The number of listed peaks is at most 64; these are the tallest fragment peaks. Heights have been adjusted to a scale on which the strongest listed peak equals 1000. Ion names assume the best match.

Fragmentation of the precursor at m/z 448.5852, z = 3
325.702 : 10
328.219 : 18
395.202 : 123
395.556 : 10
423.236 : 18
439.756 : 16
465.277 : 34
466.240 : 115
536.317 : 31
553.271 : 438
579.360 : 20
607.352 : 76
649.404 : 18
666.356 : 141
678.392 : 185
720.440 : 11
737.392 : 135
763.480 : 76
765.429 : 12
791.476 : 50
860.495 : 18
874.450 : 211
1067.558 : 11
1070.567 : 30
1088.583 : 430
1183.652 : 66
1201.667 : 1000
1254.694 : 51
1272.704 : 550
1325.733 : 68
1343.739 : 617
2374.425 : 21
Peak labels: y10 (1201.667), precursor (1343.739), y11 (1272.704), y5 (553.271), y9 (1088.583), y8 (874.450), b6 (678.392), y6 (666.356), y7 (737.392), y3 (395.202), y4 (466.240), a7 (763.480), b5 (607.352), y10-H2O (1183.652), y11-H2O (1254.694), b7 (791.476), int(IK(+86.04)H) (465.277), int(AIK(+86.04)H) (536.317), y9-H2O (1070.567), a5 (579.360), b8-H2O (860.495), int(K(+86.04)HA) (423.236), b8²⁺ (439.756)
Best match: AAIK(+86.04)HALSAGYR (85%)
Modifications: hydroxyisobutyrylation on K4 | Elemental formula: C60H98N18O17 | Monoisotopic mass: 1342.7357 Da | Explained intensity: 96% | Bond coverage: 9 of 11 | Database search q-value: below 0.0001 | Measured neutral mass: 1342.734 Da

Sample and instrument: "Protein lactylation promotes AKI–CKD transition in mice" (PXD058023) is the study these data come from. The analysed material came from Mus musculus. Sample conditions: material: kidney. Proteolysis: trypsin. Mass spectrometer used: timsTOF Pro. Where isotope peaks gave a fragment's charge, it was converted to its singly charged m/z.